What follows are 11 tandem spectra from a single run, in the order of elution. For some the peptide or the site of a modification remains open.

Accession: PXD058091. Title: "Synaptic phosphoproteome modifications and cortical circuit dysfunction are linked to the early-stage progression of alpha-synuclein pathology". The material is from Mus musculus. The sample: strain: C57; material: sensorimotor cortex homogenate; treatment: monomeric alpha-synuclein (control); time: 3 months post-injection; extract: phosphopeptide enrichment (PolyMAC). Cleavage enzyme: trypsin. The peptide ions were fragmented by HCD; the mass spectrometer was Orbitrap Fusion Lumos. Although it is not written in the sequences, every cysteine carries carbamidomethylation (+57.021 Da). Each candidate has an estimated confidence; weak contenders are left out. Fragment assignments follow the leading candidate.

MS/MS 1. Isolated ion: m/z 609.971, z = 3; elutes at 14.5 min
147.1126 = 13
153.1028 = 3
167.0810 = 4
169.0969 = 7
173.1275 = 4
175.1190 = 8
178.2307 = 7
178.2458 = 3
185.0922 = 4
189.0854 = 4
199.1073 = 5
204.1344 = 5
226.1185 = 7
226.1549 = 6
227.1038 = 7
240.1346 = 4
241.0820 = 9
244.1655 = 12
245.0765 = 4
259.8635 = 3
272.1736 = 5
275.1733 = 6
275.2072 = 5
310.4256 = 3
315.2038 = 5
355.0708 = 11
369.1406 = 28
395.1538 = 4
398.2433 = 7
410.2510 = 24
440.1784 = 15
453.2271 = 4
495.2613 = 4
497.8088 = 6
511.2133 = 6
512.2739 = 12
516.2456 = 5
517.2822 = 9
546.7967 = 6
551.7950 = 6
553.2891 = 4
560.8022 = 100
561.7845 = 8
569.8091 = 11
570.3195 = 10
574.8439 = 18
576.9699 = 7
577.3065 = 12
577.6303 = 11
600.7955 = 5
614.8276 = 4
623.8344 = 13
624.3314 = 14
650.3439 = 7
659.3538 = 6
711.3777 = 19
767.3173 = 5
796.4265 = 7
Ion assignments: [(147.11, "y1 +K"), (315.20, "y3 +PA"), (546.80, "y10^2"), (623.83, "y12^2 +PG"), (659.35, "y13^2 +A"), (241.08, "b2 +[Gln->pyro-Glu]-QE"), (369.14, "b3 +Q"), (440.18, "b4 +A"), (511.21, "b5 +A"), (398.24, "y4-H3PO4"), (497.81, "y10-H3PO4^2"), (574.84, "y12-H3PO4^2"), (614.83, "y12-H2O^2"), (650.34, "y13-H2O^2"), (577.31, "parent-H3PO4^3"), (226.12, "int. APG"), (240.13, "int. AAP"), (624.33, "y12^2 isotope")]
Top candidate: [Gln->pyro-Glu]-QEQAAAPGPAATKKT[Phospho]PAK
Conf.: 95%

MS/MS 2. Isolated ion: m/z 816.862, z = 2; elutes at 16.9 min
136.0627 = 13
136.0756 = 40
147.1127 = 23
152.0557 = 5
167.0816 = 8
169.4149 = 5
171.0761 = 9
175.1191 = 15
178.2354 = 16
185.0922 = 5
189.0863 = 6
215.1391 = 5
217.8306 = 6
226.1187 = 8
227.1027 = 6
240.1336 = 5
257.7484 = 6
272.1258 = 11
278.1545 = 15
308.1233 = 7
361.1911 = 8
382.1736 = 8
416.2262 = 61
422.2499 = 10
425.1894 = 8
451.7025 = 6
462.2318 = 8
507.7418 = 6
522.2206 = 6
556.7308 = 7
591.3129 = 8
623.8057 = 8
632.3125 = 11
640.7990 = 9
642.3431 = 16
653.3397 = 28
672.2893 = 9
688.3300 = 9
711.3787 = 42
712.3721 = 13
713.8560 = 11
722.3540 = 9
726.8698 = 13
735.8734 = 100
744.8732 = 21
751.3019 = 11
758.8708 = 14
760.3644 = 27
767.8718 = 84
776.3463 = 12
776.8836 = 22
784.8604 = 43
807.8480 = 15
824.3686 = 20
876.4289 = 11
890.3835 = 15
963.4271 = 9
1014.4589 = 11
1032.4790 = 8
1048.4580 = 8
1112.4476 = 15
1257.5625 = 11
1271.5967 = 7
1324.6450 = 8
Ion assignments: [(147.11, "y1 +K"), (278.15, "y2 +M"), (425.19, "y3 +M[Oxidation]"), (824.37, "y8"), (672.29, "y12^2"), (189.09, "b2 +TS"), (963.43, "b9"), (361.19, "y3-CH4SO"), (760.36, "y8-CH4SO"), (171.08, "b2-H2O"), (272.13, "b3-H2O"), (711.38, "b7-H3PO4"), (767.87, "parent-H3PO4^2"), (784.86, "parent-CH4SO^2"), (807.85, "parent-H2O^2")]
Top candidate: TSTPVRS[Phospho]PGGSTM[Oxidation]MK
Conf.: 50%
Not ruled out: TST[Phospho]PVRSPGGSTM[Oxidation]MK (35%); TS[Phospho]TPVRSPGGSTM[Oxidation]MK (5%)
Same sequence; the site is what is uncertain.

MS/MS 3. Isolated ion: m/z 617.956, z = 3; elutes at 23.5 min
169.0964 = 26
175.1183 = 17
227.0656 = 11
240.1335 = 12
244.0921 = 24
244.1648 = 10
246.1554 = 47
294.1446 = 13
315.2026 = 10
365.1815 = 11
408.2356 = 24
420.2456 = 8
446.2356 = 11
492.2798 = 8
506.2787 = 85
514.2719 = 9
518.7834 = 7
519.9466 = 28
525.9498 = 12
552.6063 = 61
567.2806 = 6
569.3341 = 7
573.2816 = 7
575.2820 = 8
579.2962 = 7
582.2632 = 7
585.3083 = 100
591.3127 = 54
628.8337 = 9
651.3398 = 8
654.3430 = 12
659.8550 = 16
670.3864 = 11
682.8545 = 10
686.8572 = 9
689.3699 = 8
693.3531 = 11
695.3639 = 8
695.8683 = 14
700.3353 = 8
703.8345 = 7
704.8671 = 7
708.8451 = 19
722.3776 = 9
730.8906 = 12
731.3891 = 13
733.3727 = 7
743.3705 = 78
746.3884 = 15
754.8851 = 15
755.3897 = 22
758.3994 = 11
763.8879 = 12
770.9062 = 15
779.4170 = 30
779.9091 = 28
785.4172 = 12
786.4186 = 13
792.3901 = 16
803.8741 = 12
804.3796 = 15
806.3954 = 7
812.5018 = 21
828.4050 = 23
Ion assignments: [(244.16, "y2 +PK"), (315.20, "y3 +A"), (812.50, "y9"), (628.83, "y14^2"), (693.35, "y15^2 +E"), (591.31, "y13-H2O^2"), (792.39, "y17-H3PO4^2"), (240.13, "b3-H3PO4"), (804.38, "b18-H3PO4^2")]
Top candidate: AVS[Phospho]EEGNDSAGGAALKAPK
Conf.: 90%

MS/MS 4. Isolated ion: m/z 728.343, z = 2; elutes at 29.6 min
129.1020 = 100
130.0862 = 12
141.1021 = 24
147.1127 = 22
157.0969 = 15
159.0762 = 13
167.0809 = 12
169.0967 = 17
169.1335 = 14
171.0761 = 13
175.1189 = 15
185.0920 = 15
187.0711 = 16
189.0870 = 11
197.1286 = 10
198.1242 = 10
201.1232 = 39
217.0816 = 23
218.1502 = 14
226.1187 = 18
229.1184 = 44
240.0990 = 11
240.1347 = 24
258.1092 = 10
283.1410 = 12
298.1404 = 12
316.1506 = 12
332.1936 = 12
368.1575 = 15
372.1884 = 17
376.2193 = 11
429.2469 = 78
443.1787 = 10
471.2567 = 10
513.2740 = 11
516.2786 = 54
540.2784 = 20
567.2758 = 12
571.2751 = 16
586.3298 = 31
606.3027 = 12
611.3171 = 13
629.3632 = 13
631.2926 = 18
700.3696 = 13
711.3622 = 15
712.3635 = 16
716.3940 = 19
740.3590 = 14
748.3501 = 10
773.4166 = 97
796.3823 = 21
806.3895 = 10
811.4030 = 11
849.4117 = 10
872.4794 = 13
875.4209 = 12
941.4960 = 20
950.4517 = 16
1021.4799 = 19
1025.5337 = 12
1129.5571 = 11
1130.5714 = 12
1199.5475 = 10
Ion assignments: [(147.11, "y1 +K"), (218.15, "y2 +A"), (332.19, "y4 +GG"), (429.25, "y5 +P"), (516.28, "y6 +S"), (629.36, "y7 +I"), (716.39, "y8 +S"), (773.42, "y9 +G"), (872.48, "y10 +V"), (229.12, "b2 +VE"), (316.15, "b3 +S"), (129.10, "y1-H2O"), (130.09, "y1-NH3"), (1021.48, "y11-H2O"), (471.26, "y11-H3PO4^2"), (298.14, "b3-H2O"), (201.12, "a2"), (283.14, "int. PGGA")]
Top candidate: VESTS[Phospho]VGSISPGGAK
Conf.: 95%

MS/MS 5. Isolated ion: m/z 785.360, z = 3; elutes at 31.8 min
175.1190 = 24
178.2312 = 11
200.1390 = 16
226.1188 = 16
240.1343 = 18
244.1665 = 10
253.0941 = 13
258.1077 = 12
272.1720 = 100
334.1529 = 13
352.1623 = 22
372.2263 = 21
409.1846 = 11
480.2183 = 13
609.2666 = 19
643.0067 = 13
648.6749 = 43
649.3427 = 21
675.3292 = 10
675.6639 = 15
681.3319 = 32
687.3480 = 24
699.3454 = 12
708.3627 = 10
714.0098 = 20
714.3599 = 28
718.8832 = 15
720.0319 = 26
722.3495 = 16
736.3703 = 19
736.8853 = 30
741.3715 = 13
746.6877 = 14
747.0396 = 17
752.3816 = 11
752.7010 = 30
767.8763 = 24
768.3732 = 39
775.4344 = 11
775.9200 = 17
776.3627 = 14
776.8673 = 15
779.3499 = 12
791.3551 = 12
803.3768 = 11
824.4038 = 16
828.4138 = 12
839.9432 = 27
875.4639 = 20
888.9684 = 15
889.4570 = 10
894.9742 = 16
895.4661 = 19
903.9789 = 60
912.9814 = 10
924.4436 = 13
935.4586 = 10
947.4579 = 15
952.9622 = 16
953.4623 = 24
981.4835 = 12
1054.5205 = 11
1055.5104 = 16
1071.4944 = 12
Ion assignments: [(175.12, "y1 +R"), (272.17, "y2 +P"), (352.16, "b3 +VDH"), (409.18, "b4 +G"), (480.22, "b5 +A"), (609.27, "b6 +E"), (722.35, "b7 +I"), (767.88, "y14-H3PO4^2"), (952.96, "y18-H3PO4^2"), (334.15, "b3-H2O"), (752.70, "parent-H3PO4^3"), (779.35, "parent-H2O^3"), (258.11, "int. GAE"), (768.37, "y14-H3PO4^2 isotope"), (953.46, "y18-H3PO4^2 isotope")]
Top candidate: VDHGAEIITQS[Phospho]PSRSS[Phospho]VASPR
Conf.: 10%
Not ruled out: VDHGAEIITQS[Phospho]PSRS[Phospho]SVASPR (10%); VDHGAEIITQS[Phospho]PSRSSVAS[Phospho]PR (10%); VDHGAEIITQS[Phospho]PS[Phospho]RSSVASPR (10%)
Same sequence; the site is what is uncertain.

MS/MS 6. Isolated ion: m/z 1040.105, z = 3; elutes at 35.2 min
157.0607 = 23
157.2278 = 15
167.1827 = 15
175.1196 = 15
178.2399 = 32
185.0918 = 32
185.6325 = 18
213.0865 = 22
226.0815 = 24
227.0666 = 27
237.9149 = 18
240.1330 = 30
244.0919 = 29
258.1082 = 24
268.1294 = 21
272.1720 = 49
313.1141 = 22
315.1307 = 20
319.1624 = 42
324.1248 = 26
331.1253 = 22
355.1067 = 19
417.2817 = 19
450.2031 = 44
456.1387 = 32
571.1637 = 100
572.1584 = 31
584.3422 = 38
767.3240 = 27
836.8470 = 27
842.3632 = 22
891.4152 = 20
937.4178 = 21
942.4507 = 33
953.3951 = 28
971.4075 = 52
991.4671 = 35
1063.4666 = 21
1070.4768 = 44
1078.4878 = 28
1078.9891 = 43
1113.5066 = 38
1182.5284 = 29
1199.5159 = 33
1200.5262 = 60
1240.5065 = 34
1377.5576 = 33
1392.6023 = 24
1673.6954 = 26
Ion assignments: [(319.16, "y3 +GDK"), (450.20, "y4 +M"), (767.32, "y7 +STE"), (953.40, "y9 +AD"), (1240.51, "y12 +SEA"), (1377.56, "y13 +H"), (836.85, "y16^2 +HSA"), (1078.49, "y21^2"), (157.06, "b2-H2O"), (244.09, "b3-H2O"), (331.13, "b4-H2O"), (258.11, "int. AAD"), (1078.99, "y21^2 isotope")]
Top candidate: SSSSTTASSS[Phospho]PSTVVHSAHSEAADSTEMGDK
Conf.: 20%
Not ruled out: S[Phospho]SSSTTASSSPSTVVHSAHSEAADSTEMGDK (20%); SS[Phospho]SSTTASSSPSTVVHSAHSEAADSTEMGDK (15%); SSSSTTAS[Phospho]SSPSTVVHSAHSEAADSTEMGDK (10%)
Same sequence; the site is what is uncertain.

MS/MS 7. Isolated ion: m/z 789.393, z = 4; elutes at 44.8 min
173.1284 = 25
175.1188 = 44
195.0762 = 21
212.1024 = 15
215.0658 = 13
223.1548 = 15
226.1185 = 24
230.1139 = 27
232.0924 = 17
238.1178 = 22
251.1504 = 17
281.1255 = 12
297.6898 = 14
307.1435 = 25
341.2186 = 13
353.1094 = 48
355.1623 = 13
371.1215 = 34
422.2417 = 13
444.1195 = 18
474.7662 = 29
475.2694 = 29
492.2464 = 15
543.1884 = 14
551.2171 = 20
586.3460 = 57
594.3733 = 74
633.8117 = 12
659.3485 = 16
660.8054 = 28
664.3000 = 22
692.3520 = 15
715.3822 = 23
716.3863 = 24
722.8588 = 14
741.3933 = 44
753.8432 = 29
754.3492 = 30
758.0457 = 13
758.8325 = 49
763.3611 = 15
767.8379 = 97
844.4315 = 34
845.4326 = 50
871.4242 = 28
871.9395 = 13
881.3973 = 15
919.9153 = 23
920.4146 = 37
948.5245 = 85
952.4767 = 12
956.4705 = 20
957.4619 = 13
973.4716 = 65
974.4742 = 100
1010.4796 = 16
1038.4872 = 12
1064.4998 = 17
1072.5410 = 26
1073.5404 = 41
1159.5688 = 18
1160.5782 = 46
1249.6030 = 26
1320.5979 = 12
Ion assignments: [(175.12, "y1 +R"), (594.37, "y5"), (297.69, "y5^2"), (948.52, "y8 +PQE"), (474.77, "y8^2"), (251.15, "b2 +HL"), (919.92, "b16^2"), (1249.60, "b11-H3PO4"), (223.15, "a2"), (475.27, "y8^2 isotope"), (920.41, "b16^2 isotope")]
Top candidate: HLEELEEKSAT[Phospho]PPPAEPASLPQEPPKPR
Conf.: 35%
Not ruled out: HLEELEEKS[Phospho]ATPPPAEPASLPQEPPKPR (20%)
Same sequence; the site is what is uncertain.

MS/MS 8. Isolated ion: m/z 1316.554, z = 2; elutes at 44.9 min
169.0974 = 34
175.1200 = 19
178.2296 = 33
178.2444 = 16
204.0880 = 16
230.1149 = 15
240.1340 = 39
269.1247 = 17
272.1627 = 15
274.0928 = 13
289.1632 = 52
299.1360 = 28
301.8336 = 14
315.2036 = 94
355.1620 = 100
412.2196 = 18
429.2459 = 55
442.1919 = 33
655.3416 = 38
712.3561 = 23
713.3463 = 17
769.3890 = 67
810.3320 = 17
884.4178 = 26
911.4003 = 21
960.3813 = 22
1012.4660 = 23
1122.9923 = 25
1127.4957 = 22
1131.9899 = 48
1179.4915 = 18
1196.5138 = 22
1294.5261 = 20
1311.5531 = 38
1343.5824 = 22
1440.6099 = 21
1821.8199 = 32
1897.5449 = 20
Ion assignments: [(315.20, "y3 +PAK"), (429.25, "y4 +N"), (655.34, "y6 +PE"), (712.36, "y7 +G"), (769.39, "y8 +G"), (884.42, "y9 +D"), (1012.47, "y10 +Q"), (1127.50, "y11 +D"), (960.38, "y18^2"), (272.16, "b3 +SAL"), (713.35, "b8"), (412.22, "y4-NH3"), (1196.51, "y12-H3PO4"), (1311.55, "y13-H3PO4"), (1440.61, "y14-H3PO4"), (1821.82, "y18-H3PO4"), (911.40, "y18-H3PO4^2"), (1131.99, "y23-H3PO4^2"), (169.10, "int. PA"), (240.13, "int. PAA"), (269.12, "int. PGN"), (355.16, "int. PAAD"), (442.19, "int. PAADS")]
Top candidate: SALPAADSPGNLEDS[Phospho]DQDGGPENPAK
Conf.: 99%

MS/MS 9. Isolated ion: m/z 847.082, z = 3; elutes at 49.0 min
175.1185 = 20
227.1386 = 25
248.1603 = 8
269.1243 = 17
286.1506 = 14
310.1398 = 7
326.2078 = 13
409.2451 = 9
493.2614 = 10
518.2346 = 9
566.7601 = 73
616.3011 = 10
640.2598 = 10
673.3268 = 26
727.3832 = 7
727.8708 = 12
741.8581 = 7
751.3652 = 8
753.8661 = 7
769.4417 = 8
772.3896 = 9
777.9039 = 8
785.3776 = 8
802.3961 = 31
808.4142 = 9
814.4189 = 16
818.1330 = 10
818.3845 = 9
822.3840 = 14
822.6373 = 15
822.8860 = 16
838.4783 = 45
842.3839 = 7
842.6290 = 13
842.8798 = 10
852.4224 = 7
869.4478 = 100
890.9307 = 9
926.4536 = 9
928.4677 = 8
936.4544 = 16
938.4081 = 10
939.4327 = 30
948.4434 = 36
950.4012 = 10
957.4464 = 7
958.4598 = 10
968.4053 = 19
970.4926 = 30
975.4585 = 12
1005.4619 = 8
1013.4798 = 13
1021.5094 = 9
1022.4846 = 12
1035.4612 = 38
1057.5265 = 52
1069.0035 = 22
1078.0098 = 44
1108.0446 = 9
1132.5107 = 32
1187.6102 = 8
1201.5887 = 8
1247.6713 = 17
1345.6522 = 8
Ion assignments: [(175.12, "y1 +R"), (616.30, "y5"), (673.33, "y6 +G"), (772.39, "y7 +V"), (869.45, "y8 +P"), (970.49, "y9 +T"), (1057.53, "y10 +S"), (753.87, "y15^2"), (802.40, "y16^2 +P"), (227.14, "b2 +[Acetyl]-AL"), (326.21, "b3 +V"), (936.45, "b8"), (1201.59, "b11 +PPA"), (1345.65, "b13 +SG"), (741.86, "b14^2 +H"), (785.38, "b15^2 +S"), (852.42, "y8-NH3"), (958.46, "y19-H3PO4^2"), (409.25, "b4-H2O"), (838.48, "b8-H3PO4"), (1247.67, "b13-H3PO4"), (814.42, "parent-H3PO4^3")]
Top candidate: [Acetyl]-ALVTVSRS[Phospho]PPASGHSTPVGPTQDR
Conf.: 45%
Not ruled out: [Acetyl]-ALVT[Phospho]VSRSPPASGHSTPVGPTQDR (25%); [Acetyl]-ALVTVS[Phospho]RSPPASGHSTPVGPTQDR (25%)
Same sequence; the site is what is uncertain.

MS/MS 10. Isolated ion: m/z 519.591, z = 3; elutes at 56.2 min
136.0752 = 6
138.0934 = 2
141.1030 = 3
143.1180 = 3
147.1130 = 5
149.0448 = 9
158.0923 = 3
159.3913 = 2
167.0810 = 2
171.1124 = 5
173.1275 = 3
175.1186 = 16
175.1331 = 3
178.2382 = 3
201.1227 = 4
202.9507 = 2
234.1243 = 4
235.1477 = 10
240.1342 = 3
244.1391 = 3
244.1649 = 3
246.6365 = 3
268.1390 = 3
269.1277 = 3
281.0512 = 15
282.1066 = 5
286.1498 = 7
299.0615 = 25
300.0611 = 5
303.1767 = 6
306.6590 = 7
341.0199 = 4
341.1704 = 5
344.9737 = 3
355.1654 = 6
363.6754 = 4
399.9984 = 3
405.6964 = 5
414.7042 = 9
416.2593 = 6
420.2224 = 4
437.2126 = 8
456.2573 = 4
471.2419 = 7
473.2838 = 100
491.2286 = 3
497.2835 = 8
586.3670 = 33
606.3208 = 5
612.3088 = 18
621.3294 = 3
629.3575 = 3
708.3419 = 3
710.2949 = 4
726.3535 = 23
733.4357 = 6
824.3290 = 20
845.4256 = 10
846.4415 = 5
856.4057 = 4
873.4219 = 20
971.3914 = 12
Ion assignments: [(175.12, "y1 +R"), (303.18, "y2 +Q"), (416.26, "y3 +I"), (473.28, "y4 +G"), (586.37, "y5 +I"), (733.44, "y6 +F"), (244.14, "b2 +RS"), (710.29, "b6"), (824.33, "b7 +N"), (971.39, "b8 +F"), (158.09, "y1-NH3"), (286.15, "y2-NH3"), (456.26, "y4-NH3"), (497.28, "b5-H3PO4"), (612.31, "b6-H3PO4"), (306.66, "b6-H3PO4^2"), (726.35, "b7-H3PO4"), (363.68, "b7-H3PO4^2"), (873.42, "b8-H3PO4"), (437.21, "b8-H3PO4^2"), (143.12, "int. IG-CO"), (171.11, "int. IG"), (173.13, "int. SL-CO"), (201.12, "int. SL")]
Top candidate: RSLS[Phospho]ADNFIGIQR
Conf.: 90%
Not ruled out: RS[Phospho]LSADNFIGIQR (5%)
Same sequence; the site is what is uncertain.

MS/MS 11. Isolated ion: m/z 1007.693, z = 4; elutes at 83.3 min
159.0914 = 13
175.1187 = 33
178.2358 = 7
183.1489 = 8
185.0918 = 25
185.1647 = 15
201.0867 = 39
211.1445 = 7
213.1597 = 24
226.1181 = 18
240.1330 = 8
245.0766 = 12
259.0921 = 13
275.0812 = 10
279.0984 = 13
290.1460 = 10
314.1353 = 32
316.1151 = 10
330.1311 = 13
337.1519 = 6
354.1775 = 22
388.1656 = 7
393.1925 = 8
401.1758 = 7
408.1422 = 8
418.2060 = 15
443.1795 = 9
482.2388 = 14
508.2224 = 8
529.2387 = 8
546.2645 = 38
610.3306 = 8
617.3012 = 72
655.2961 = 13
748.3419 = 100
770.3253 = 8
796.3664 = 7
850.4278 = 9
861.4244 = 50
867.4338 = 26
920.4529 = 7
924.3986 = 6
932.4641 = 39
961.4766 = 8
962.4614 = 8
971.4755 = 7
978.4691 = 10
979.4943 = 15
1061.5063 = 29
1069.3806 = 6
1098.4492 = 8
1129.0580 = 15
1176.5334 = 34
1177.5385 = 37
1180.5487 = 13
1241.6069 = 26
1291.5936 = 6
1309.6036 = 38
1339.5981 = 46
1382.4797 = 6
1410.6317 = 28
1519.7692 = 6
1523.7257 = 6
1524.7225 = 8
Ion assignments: [(175.12, "y1 +R"), (290.15, "y2 +D"), (418.21, "y3 +Q"), (546.26, "y4 +Q"), (617.30, "y5 +A"), (748.34, "y6 +M"), (861.42, "y7 +I"), (932.46, "y8 +A"), (1061.51, "y9 +E"), (1176.53, "y10 +D"), (1339.60, "y11 +Y"), (1410.63, "y12 +A"), (1523.73, "y13 +L"), (185.09, "b2 +[Acetyl]-AA"), (314.14, "b3 +E"), (443.18, "b4 +E"), (924.40, "b8"), (1180.55, "b10 +KQ"), (1309.60, "b11 +E"), (401.18, "y3-NH3"), (529.24, "y4-NH3"), (1291.59, "b11-H2O"), (183.15, "int. PL-CO"), (201.09, "int. AE"), (211.14, "int. PL"), (226.12, "int. PQ"), (245.08, "int. DE"), (259.09, "int. EE"), (275.08, "int. NC"), (279.10, "int. YD"), (316.12, "int. DEA"), (330.13, "int. AEE"), (354.18, "int. PQQ"), (388.17, "int. NCL"), (408.14, "int. YDE"), (482.24, "int. PQQQ"), (508.22, "int. CLAY"), (610.33, "int. PQQQK"), (1177.54, "y10 isotope"), (1524.72, "y13 isotope")]
Top candidate: [Acetyl]-AAEEPQQQKQEPLGS[Phospho]DSEGVNCLAYDEAIMAQQDR
Conf.: 50%
Not ruled out: [Acetyl]-AAEEPQQQKQEPLGSDS[Phospho]EGVNCLAYDEAIMAQQDR (45%)
Same sequence; the site is what is uncertain.